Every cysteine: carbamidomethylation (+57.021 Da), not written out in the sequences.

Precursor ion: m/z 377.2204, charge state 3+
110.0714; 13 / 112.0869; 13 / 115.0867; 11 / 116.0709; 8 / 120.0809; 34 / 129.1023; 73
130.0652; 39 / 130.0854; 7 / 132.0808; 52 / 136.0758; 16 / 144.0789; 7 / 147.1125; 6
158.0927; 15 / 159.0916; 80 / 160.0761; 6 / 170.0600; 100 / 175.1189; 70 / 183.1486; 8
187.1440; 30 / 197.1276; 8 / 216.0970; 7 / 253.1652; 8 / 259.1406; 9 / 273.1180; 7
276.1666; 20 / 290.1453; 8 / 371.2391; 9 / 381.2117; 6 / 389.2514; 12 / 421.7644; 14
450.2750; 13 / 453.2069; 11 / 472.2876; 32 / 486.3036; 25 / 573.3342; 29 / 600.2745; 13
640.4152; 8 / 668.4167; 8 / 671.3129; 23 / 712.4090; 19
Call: WTLRSPLTR
Conf.: almost certain, 99%
PTMs: none
Monoisotopic mass: 1128.6404 Da
Share of listed intensity explained: 40%
Peak identities:
159.0916: imm W
175.1189: y1+
472.2876: y8++
573.3342: y5+
486.3036: y4+
276.1666: y2+
712.4090: y6-NH3+
158.0927: y1-NH3+
421.7644: y7++
112.0869: imm R-NH3
389.2514: y3+
259.1406: y2-NH3+
371.2391: y3-H2O+

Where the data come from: Recorded for this sample: run type: standard. Fragmentation type: HCD. These are synthetic peptides, not a digest.